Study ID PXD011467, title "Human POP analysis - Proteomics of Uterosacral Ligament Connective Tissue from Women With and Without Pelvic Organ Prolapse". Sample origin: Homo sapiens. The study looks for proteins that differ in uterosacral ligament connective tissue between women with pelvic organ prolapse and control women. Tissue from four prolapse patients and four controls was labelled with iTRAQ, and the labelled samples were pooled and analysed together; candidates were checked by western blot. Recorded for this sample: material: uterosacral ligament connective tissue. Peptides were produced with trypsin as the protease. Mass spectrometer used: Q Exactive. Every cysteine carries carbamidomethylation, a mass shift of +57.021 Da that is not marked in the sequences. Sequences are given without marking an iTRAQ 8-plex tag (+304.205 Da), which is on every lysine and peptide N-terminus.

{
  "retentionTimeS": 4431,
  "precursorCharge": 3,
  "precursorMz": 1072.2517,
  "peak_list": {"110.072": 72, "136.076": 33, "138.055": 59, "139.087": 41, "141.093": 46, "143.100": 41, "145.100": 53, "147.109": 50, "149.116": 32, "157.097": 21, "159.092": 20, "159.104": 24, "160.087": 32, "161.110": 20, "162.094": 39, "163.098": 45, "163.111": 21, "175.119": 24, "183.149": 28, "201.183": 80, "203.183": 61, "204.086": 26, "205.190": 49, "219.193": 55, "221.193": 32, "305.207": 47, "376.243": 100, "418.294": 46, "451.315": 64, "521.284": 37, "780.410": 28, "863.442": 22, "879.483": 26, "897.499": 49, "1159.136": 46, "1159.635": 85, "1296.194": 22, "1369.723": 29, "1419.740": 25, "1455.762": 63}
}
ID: ATFSSVPLAASISAVSLEVAQPGPSNRPR selected as M+1
Est. probability: 55%
Next best: another sequence or form (confidence 45%)
Neutral mass: 3213.733 Da (M+1 peak)
Fragment ions:
  175.119 y1
  780.410 b5-H2O
  863.442 y8-NH3
  879.483 b6-H2O
  897.499 b6
  1159.136 y23 2+
  1159.635 y23 2+ isotope